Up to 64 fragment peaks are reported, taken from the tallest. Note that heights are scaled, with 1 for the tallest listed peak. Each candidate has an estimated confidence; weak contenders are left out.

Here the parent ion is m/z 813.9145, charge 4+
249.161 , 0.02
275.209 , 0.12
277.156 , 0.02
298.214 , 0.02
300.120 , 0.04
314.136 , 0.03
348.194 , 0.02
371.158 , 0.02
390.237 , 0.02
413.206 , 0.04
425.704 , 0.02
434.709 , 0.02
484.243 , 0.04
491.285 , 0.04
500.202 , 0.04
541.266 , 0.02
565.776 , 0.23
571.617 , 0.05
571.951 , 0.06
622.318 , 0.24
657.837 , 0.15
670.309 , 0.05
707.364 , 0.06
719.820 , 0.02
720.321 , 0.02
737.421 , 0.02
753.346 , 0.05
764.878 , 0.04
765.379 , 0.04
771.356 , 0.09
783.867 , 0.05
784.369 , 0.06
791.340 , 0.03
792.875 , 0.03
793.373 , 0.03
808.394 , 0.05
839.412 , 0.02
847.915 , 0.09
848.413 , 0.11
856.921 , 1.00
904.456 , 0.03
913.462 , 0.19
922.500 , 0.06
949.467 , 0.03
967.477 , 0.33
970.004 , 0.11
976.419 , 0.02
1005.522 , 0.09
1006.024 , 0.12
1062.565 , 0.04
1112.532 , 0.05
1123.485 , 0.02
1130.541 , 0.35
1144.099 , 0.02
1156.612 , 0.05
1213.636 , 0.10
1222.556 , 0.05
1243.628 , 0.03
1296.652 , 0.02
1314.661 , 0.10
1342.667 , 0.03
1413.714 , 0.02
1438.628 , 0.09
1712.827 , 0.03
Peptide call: SPEVGAETPVYLALLPSDAEGPHGQFVTDKK 0.95
PTMs: none
Cleavages seen: 21 of 30
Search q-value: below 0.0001
Peaks accounted for:
| m/z | ion |
|---|---|
| 249.161 | int. YL-CO |
| 275.209 | y2 |
| 277.156 | int. YL |
| 298.214 | int. LAL |
| 300.120 | int. PSD |
| 314.136 | b3 |
| 348.194 | int. YLA |
| 371.158 | int. PSDA |
| 390.237 | y3 |
| 413.206 | b4 |
| 491.285 | y4 |
| 500.202 | int. PSDAE |
| 541.266 | b6 |
| 571.617 | y16^3+ |
| 571.951 | y16^3+ isotope |
| 670.309 | b7 |
| 707.364 | y13^2+ |
| 737.421 | y6 |
| 753.346 | b8-H2O |
| 764.878 | y14^2+ |
| 765.379 | y14^2+ isotope |
| 771.356 | b8 |
| 808.394 | y15^2+ |
| 847.915 | y16-H2O^2+ |
| 848.413 | y16-NH3^2+ |
| 856.921 | y16^2+ |
| 904.456 | y17-H2O^2+ |
| 913.462 | y17^2+ |
| 922.500 | y8 |
| 949.467 | b10-H2O |
| 967.477 | b10 |
| 970.004 | y18^2+ |
| 1005.522 | y19^2+ |
| 1006.024 | y19^2+ isotope |
| 1112.532 | b11-H2O |
| 1130.541 | b11 |
| 1156.612 | y10 |
| 1213.636 | y11 |
| 1243.628 | b12 |
| 1296.652 | b13-H2O |
| 1314.661 | b13 |
| 1413.714 | y13 |
| 1712.827 | y16 |

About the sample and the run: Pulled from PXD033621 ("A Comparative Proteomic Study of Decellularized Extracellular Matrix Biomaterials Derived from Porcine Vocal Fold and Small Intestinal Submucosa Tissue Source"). The biological material was derived from Sus scrofa. The digestion used trypsin. The data come from Orbitrap Fusion.